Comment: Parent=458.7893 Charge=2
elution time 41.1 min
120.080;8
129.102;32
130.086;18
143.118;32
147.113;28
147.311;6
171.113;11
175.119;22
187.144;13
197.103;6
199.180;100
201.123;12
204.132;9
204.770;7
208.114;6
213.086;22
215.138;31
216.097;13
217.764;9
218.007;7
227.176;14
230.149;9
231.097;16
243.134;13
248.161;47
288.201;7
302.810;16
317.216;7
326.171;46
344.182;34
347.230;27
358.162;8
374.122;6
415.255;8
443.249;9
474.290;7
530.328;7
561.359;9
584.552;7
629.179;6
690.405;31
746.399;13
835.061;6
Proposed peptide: LIETIVTK
Confidence: secure
Molecular formula: C42H77N9O13; Mass error: -0.0 ppm; Explained intensity: 55%; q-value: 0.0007; Precursor neutral mass: 915.564 Da; Order taken from the database: T4-I5
Fragment matches: 199.180 is a2, 248.161 is y2, 326.171 is internal IET-H2O, 344.182 is internal IET, 129.102 is y1-H2O, 690.405 is y6, 147.113 is y1, 347.230 is y3, 130.086 is y1-NH3, 227.176 is b2, 561.359 is y5, 443.249 is internal ETIV, 230.149 is y2-H2O, 415.255 is internal TIVT

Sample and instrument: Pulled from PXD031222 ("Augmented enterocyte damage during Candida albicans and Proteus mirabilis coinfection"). The study covers Candida albicans and Proteus mirabilis HI4320. Conditions of this sample: strain: HI4320; medium: KBM cell culture medium; treatment: none (unconditioned medium); time: 5 h. For digestion, trypsin was used. The data come from Q Exactive HF.